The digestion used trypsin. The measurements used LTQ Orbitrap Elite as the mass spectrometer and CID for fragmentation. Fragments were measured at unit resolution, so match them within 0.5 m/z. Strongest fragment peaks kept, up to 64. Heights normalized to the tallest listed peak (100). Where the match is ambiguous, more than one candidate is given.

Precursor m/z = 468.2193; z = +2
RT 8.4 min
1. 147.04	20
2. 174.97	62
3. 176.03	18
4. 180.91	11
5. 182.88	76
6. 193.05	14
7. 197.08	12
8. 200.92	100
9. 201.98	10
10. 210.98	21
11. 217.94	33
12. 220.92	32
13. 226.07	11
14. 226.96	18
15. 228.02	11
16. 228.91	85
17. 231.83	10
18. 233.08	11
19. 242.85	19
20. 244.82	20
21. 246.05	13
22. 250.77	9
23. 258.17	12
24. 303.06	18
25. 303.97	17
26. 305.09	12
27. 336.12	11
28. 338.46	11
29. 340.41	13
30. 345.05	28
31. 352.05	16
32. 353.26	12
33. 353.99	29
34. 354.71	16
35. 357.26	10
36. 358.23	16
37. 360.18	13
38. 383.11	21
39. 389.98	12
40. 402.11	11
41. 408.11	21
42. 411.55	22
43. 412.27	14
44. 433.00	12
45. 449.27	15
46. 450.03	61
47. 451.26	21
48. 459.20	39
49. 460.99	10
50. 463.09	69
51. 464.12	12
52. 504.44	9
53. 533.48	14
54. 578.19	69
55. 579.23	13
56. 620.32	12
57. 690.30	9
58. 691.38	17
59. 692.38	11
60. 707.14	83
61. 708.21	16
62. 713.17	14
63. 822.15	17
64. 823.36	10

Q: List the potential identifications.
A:
* LDEDC[+57.0215]KR (firm, 99%)

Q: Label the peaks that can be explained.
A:
y(1): 174.97
y(2): 303.06
y(3): 463.09
y(4): 578.19
y(5): 707.14
y(5)++: 353.99
y(6): 822.15
y(6)++: 411.55
b(2): 228.91
b(2)-H2O: 210.98
a(2): 200.92
precursor-H2O++: 459.20
y(3) isotope: 464.12
y(4) isotope: 579.23
y(5) isotope: 708.21

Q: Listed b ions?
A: b2.